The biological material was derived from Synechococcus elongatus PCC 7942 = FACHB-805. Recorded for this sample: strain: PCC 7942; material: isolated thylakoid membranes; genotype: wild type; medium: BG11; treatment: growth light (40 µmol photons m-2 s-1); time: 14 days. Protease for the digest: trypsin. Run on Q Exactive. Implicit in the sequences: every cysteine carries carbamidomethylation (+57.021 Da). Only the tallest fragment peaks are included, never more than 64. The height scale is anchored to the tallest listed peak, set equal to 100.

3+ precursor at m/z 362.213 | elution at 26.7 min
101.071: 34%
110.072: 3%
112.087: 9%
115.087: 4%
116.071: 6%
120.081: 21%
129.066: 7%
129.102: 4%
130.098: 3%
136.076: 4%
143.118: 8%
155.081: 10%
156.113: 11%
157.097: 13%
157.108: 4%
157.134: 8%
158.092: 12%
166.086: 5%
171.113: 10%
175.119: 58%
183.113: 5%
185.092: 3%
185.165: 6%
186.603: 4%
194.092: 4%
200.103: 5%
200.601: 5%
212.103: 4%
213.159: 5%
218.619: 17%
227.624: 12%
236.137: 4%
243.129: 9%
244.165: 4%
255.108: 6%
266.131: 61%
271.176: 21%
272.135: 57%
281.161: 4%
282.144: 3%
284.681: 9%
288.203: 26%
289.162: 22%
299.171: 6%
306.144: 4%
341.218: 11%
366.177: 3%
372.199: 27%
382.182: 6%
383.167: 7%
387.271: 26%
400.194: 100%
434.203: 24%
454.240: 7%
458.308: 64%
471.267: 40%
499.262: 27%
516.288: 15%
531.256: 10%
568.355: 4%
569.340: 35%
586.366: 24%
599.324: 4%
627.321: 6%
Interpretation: RDQVQAVIR (confidence 99%)
Intensity explained: 65% | Observed mass: 1083.617 Da | Specificity: one end was not made by the enzyme
Matched peaks: Imm-Q = 101.071, Imm-R-NH3 = 112.087, internal-AV-CO = 143.118, y1-H2O = 157.108, y1-NH3 = 158.092, internal-AV = 171.113, y1 = 175.119, internal-VI-CO = 185.165, internal-QA = 200.103, b3 2+ = 200.601, internal-VI = 213.159, b2-NH3 = 255.108, y2-NH3 = 271.176, b2 = 272.135, y2 = 288.203, internal-VQA = 299.171, a3 = 372.199, b3-H2O = 382.182, b3-NH3 = 383.167, y3 = 387.271, b3 = 400.194, y4 = 458.308, a4 = 471.267, b4 = 499.262, y5-NH3 = 569.340, y5 = 586.366, a5 = 599.324, b5 = 627.321